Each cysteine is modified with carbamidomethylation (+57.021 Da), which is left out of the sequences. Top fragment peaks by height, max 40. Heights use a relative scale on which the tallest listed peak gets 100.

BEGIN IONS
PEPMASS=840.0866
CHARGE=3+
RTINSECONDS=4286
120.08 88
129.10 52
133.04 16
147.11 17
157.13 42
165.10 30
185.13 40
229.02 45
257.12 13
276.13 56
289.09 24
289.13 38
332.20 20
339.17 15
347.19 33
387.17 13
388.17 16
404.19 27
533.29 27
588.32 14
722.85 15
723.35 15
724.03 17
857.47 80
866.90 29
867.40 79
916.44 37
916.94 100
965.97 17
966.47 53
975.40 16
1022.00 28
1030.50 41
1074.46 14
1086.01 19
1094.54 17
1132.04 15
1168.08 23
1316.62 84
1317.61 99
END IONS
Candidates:
1. ALFQQVVGACKPCSDPNLSVAEK (confidence 0.99)
Formula: C108H176N30O35S2
Explained intensity: 54%
Bond coverage: 10 of 22
Taxon: Homo sapiens
Peaks accounted for: 120.08: immonium F, 129.10: y1-H2O, 133.04: immonium C(cam), 147.11: y1, 157.13: a2, 185.13: b2, 289.09: internal-GAC, 332.20: b3, 347.19: y3, 388.17: internal-VGAC, 404.19: internal-FQQ, 533.29: y5, 588.32: b5, 857.47: y8, 866.90: y16^2, 916.44: y17^2, 965.97: y18^2, 1316.62: y12, 1317.61: y12+i

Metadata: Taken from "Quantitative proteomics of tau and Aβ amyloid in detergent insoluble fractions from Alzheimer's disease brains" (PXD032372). Species sampled: Homo sapiens. Conditions of this sample: material: frontal cortex; clinical group: Alzheimer's disease. Proteins were proteolysed with trypsin. Instrument: Orbitrap Eclipse; fragmentation: HCD.